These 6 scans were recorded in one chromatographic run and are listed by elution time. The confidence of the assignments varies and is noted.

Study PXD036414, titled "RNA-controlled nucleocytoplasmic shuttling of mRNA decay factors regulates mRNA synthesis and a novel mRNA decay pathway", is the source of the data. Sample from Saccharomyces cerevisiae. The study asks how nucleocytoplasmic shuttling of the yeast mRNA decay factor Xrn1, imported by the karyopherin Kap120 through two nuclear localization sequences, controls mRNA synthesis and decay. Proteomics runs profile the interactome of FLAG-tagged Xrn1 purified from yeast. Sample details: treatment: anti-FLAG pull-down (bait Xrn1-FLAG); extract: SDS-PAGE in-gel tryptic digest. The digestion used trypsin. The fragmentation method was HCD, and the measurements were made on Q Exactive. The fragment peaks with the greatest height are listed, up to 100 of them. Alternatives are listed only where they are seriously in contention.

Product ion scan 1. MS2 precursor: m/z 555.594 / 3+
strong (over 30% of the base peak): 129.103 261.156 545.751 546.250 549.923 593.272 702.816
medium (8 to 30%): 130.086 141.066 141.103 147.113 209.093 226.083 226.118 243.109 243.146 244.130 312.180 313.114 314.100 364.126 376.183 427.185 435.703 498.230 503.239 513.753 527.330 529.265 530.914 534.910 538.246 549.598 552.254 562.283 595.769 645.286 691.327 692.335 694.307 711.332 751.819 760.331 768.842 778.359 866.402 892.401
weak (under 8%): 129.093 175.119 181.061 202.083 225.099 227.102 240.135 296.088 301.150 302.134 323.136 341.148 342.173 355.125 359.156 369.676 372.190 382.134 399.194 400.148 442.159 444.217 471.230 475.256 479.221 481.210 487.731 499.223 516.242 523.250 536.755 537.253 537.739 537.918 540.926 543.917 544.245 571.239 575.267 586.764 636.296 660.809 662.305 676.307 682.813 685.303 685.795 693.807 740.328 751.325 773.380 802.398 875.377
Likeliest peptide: KD(cam)TNEKNSESVDNK
Probability correct: 45%
Also possible: (cam)-KDTNEKNSESVDNK (5%)
Fragment assignments under the best match: 129.103 -> y1-H2O | 130.086 -> y1-NH3 | 147.113 -> y1 | 202.083 -> int(NS) | 243.146 -> y2-H2O | 244.130 -> y2-NH3 | 261.156 -> y2 | 301.150 -> b2 | 302.134 -> int(SVD) | 359.156 -> y3-NH3 | 372.190 -> int(NEK) | 376.183 -> y3 | 435.703 -> b7-NH3++ | 444.217 -> b7++ | 475.256 -> y4 | 479.221 -> b8-NH3++ | 487.731 -> b8++ | 498.230 -> b4-H2O | 516.242 -> b4 | 549.598 -> parent-H2O+++ | 549.923 -> parent-NH3+++ | 552.254 -> b9++ | 562.283 -> y5 | 586.764 -> b10-H2O++ | 595.769 -> b10++ | 636.296 -> b11-H2O++ | 645.286 -> b5 | 682.813 -> y12++ | 691.327 -> y6 | 693.807 -> b12-H2O++ | 694.307 -> b12-NH3++ | 702.816 -> b12++ | 751.325 -> b13-NH3++ | 760.331 -> y13-NH3++ | 768.842 -> y13++ | 773.380 -> b6 | 778.359 -> y7 | 875.377 -> y8-NH3 | 892.401 -> y8

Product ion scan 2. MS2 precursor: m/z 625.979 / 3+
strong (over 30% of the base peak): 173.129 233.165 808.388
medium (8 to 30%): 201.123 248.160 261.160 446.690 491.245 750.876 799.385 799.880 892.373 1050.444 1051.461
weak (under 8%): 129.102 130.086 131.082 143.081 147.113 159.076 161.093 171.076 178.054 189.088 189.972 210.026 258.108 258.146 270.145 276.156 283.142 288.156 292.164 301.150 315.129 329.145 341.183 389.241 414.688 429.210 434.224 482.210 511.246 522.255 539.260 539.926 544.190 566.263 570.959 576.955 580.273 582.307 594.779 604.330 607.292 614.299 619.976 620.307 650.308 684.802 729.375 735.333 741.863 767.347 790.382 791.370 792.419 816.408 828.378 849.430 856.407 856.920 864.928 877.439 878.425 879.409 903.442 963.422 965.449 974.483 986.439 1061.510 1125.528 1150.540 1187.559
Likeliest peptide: FIN(deam)GKQHSNGSTIGGETK
Probability correct: 85%
Also possible: FINGKQHSN(deam)GSTIGGETK (5%)
Elemental formula: C79H126N24O29
Backbone bonds with an ion: 10 of 17
Fragment assignments under the best match: 129.102 -> y1-H2O | 130.086 -> y1-NH3 | 147.113 -> y1 | 161.093 -> int(ST-CO) | 171.076 -> int(ST-H2O) | 189.088 -> int(ST) | 233.165 -> a2 | 248.160 -> y2 | 261.160 -> b2 | 301.150 -> int(N(deam)GK) | 429.210 -> int(N(deam)GKQ) | 434.224 -> y4 | 491.245 -> y5 | 539.260 -> y16+++ | 576.955 -> y17+++ | 604.330 -> y6 | 619.976 -> parent-H2O+++ | 620.307 -> parent-NH3+++ | 750.876 -> y15++ | 799.385 -> y16-H2O++ | 799.880 -> y16-NH3++ | 808.388 -> y16++ | 849.430 -> y9 | 856.407 -> b17-H2O++ | 864.928 -> y17++ | 1187.559 -> y12

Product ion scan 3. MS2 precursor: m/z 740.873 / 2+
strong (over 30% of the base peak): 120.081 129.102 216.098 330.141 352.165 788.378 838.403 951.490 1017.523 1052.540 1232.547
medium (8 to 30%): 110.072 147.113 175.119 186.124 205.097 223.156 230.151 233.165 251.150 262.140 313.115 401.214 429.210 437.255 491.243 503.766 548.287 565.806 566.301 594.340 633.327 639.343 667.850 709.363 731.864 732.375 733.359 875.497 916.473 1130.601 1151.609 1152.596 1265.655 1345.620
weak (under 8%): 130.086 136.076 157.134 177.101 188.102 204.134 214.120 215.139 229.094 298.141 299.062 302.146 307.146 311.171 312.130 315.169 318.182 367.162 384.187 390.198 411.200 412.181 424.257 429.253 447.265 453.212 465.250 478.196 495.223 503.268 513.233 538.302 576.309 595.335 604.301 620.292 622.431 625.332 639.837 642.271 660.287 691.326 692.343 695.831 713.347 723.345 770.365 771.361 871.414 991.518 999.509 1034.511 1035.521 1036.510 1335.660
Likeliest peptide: TNNVTLEDFSK(cam)R
Probability correct: 75%
Fragment assignments: 120.081 -> imm. F | 175.119 -> y1 | 188.102 -> a2 | 216.098 -> b2 | 302.146 -> a3 | 312.130 -> b3-H2O | 313.115 -> b3-NH3 | 315.169 -> int(NVT) | 330.141 -> b3 | 401.214 -> a4 | 411.200 -> b4-H2O | 412.181 -> b4-NH3 | 429.210 -> b4 | 429.253 -> y3-H2O | 447.265 -> y3 | 513.233 -> b5-NH3 | 576.309 -> y9++ | 594.340 -> y4 | 625.332 -> b6-H2O | 633.327 -> y10++ | 692.343 -> y5-NH3 | 709.363 -> y5 | 731.864 -> parent-H2O++ | 838.403 -> y6 | 951.490 -> y7 | 1035.521 -> y8-NH3 | 1052.540 -> y8 | 1151.609 -> y9 | 1265.655 -> y10

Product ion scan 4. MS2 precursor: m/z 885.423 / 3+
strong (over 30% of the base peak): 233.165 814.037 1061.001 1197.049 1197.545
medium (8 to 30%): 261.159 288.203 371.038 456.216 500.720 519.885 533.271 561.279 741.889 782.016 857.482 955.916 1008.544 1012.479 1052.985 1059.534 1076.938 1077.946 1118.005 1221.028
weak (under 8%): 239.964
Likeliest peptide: LFGTNPIAETEESGNEKEEESSKK picked at isotope +1
Probability correct: 60%
Fragment assignments: 233.165 -> a2 | 261.159 -> b2 | 533.271 -> b5 | 561.279 -> y5-NH3 | 955.916 -> y17++ | 1012.479 -> y18++ | 1061.001 -> y19++ | 1118.005 -> y20++ | 1197.049 -> y22++ | 1197.545 -> y22++ isotope

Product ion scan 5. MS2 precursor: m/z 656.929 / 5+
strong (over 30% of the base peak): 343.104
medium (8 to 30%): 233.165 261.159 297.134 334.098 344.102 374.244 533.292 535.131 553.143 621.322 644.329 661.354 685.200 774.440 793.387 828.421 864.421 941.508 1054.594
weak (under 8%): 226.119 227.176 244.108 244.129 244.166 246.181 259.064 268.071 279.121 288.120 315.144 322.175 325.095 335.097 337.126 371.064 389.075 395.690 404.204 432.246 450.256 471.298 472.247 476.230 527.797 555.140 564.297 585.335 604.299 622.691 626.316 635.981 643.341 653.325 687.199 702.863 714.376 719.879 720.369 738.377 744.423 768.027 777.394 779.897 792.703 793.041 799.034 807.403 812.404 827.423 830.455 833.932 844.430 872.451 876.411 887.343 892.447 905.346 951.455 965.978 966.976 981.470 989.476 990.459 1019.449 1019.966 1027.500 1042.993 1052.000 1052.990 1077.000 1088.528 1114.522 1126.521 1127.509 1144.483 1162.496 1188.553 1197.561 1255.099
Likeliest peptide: AATLYC(cam)LSHGHKPYAIM(ox)N(deam)GFSGLIQTGEVK
Probability correct: 85%
Elemental formula: C146H226N38O44S2
Backbone bonds with an ion: 11 of 29
Fragment assignments: 226.119 -> b3-H2O | 244.129 -> b3 | 246.181 -> y2 | 322.175 -> y6-H2O++ | 432.246 -> y4 | 533.292 -> y5 | 643.341 -> y6-H2O | 644.329 -> y6-NH3 | 653.325 -> parent-H2O^5 | 661.354 -> y6 | 774.440 -> y7 | 793.387 -> b7 | 892.447 -> b16++ | 965.978 -> b17++ | 1042.993 -> b19-H2O++ | 1052.000 -> b19++ | 1188.553 -> b22-H2O++ | 1197.561 -> b22++

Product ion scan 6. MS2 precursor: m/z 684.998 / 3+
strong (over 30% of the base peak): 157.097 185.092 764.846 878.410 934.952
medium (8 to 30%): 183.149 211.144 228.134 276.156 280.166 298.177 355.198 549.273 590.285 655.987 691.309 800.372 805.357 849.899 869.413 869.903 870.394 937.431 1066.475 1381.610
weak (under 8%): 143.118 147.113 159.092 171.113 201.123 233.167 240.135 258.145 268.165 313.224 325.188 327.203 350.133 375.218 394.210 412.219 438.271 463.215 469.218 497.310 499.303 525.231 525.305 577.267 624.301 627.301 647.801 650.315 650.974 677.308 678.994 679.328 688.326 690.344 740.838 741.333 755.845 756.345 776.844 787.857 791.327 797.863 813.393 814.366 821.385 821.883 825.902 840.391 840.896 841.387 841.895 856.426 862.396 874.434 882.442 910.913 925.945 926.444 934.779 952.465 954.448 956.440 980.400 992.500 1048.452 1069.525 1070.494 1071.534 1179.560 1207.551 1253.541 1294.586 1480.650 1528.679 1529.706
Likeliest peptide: SPLGGIFSDIEHNHC(pam)VEK
Probability correct: 90%
Elemental formula: C89H137N25O29S
Backbone bonds with an ion: 16 of 17
Fragment assignments: 143.118 -> int(LG-CO) | 147.113 -> y1 | 157.097 -> a2 | 171.113 -> int(LG) | 183.149 -> int(PL-CO) | 185.092 -> b2 | 211.144 -> int(PL) | 228.134 -> int(LGG) | 258.145 -> y2-H2O | 268.165 -> int(PLG) | 276.156 -> y2 | 280.166 -> b3-H2O | 298.177 -> b3 | 325.188 -> int(PLGG) | 327.203 -> a4 | 350.133 -> int(FSD) | 355.198 -> b4 | 375.218 -> y3 | 394.210 -> b5-H2O | 412.219 -> b5 | 438.271 -> int(PLGGI) | 463.215 -> int(IFSD) | 469.218 -> y7++ | 497.310 -> a6 | 525.231 -> y8-NH3++ | 525.305 -> b6 | 549.273 -> y4 | 590.285 -> y9++ | 647.801 -> y10++ | 655.987 -> y17+++ | 678.994 -> parent-H2O+++ | 679.328 -> parent-NH3+++ | 691.309 -> y11++ | 755.845 -> y12-H2O++ | 756.345 -> y12-H2O++ isotope | 764.846 -> y12++ | 800.372 -> y6 | 821.385 -> y13++ | 821.883 -> y13++ isotope | 840.896 -> y14-H2O++ | 841.387 -> y14-NH3++ | 841.895 -> y14-NH3++ isotope | 849.899 -> y14++ | 856.426 -> b9-H2O | 869.413 -> y15-H2O++ | 869.903 -> y15-NH3++ | 874.434 -> b9 | 878.410 -> y15++ | 925.945 -> y16-H2O++ | 926.444 -> y16-NH3++ | 934.952 -> y16++ | 937.431 -> y7 | 1048.452 -> y8-H2O | 1066.475 -> y8 | 1179.560 -> y9 | 1294.586 -> y10 | 1381.610 -> y11 | 1528.679 -> y12